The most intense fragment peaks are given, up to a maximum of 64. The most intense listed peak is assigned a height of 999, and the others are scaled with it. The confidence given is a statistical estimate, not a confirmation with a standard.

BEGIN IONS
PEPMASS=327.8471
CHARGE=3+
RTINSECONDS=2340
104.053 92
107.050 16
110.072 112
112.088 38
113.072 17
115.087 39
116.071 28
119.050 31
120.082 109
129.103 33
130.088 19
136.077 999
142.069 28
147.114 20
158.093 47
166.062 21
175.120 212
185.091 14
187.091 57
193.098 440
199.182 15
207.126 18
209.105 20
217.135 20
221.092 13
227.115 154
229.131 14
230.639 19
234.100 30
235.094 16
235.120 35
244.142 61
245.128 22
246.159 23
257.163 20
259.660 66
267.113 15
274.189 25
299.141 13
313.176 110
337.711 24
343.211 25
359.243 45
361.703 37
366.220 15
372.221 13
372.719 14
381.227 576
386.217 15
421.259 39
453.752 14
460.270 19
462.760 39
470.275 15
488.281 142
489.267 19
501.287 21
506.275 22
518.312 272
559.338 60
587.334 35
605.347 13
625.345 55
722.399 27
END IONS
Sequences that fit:
1. GYSRPFVR | 0.90
PTMs: none
Molecular formula: C45H68N14O11
Theoretical neutral mass: 980.5192 Da
Error: +0.3 ppm
Matched intensity: 65%
Bonds covered: 7 of 7
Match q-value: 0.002
Order not shown by the fragments: none
Peaks accounted for: 136.077 [Imm-Y], 381.227 [y6++], 193.098 [a2], 518.312 [y4], 175.120 [y1], 120.082 [Imm-F], 259.660 [y4++], 244.142 [internal SR], 158.093 [y1-NH3], 462.760 [y7++], 421.259 [y3], 112.088 [Imm-R-NH3], 274.189 [y2], 337.711 [y5++], 501.287 [y4-NH3], 257.163 [y2-NH3], 453.752 [y7-H2O++], 372.221 [y6-H2O++], 221.092 [b2]

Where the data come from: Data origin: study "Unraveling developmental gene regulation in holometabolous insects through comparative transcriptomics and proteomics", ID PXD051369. Sampled organism(s): Bombyx mori. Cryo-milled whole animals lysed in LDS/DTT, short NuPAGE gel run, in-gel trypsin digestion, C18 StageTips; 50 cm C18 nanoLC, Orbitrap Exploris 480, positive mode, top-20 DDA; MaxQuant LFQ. Sample details: material: whole animal; time: egg, freshly laid (white); stage: egg. enzyme=trypsin. Peptides were fragmented with HCD and the spectra were recorded on Orbitrap Exploris 480.